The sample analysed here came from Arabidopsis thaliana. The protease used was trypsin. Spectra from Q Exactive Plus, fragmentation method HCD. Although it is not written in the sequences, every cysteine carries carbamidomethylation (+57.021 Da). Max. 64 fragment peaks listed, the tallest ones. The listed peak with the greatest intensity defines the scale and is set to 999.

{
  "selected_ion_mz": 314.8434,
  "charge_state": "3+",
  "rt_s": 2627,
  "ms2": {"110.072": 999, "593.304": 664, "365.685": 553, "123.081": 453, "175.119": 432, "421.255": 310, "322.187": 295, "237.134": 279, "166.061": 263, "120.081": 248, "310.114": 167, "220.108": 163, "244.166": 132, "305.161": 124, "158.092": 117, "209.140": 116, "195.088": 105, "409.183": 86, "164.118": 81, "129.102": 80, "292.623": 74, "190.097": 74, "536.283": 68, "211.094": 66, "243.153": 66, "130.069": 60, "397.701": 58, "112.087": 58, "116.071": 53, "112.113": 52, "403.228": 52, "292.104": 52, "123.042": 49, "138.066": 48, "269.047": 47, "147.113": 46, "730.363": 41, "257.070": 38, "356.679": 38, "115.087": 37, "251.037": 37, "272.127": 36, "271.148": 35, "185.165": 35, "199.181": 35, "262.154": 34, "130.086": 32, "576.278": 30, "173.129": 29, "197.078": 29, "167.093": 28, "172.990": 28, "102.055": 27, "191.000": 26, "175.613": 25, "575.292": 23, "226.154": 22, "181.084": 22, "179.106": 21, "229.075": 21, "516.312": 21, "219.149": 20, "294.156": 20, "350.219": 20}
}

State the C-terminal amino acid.
The residue is arginine (R).

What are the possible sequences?
LVHGDVFR, probability 0.99

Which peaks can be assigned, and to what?
ion	m/z
y1	175.119
y2	322.187
y3	421.255
y4	536.283
y5	593.304
y6	730.363
y6^2+	365.685
b3	350.219
b3^2+	175.613
y1-NH3	158.092
y2-NH3	305.161
y5-H2O	575.292
y5-NH3	576.278
y6-H2O^2+	356.679
a2	185.165
internal-HG-CO	167.093
internal-HG	195.088
internal-VH-CO	209.140
internal-VH	237.134
internal-VHG	294.156
internal-HGD	310.114
internal-VHGD	409.183
immonium H	110.072
immonium R-NH3	112.087
immonium F	120.081

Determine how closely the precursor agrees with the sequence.
Calculated m/z 314.8434 implies an error of +0.1 ppm.

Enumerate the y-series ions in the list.
y1, y2, y3, y4, y5 and y6.